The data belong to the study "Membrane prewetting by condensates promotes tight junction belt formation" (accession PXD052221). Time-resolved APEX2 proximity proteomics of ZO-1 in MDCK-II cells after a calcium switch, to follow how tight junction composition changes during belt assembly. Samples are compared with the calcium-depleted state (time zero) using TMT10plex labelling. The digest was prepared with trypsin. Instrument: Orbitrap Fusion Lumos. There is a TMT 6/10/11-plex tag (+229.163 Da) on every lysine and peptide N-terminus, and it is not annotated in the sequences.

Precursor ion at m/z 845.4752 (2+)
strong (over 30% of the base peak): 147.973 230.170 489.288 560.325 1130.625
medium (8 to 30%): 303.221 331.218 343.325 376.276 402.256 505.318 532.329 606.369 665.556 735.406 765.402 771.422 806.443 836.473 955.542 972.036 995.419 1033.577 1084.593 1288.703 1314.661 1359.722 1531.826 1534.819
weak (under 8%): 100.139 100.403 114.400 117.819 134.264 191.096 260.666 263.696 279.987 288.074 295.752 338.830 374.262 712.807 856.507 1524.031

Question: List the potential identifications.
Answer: TASAPNLAETEK (0.99)

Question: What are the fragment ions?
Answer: whole tag at 230.170, y8 at 1130.625, b3 at 489.288, b4 at 560.325, y1 at 376.276, y3 at 606.369, b2 at 402.256, b6 at 771.422, prec-H2O++ at 836.473, b1 at 331.218, y5 at 806.443, a4 at 532.329, y4 at 735.406, b11 at 1314.661, b9 at 1084.593, a1 at 303.221, y10 at 1288.703, y2 at 505.318, b8 at 955.542, y11 at 1359.722, y7 at 1033.577, a2 at 374.262

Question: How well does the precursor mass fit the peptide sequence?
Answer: The mass error is +0.5 ppm, as the calculated m/z is 845.4748.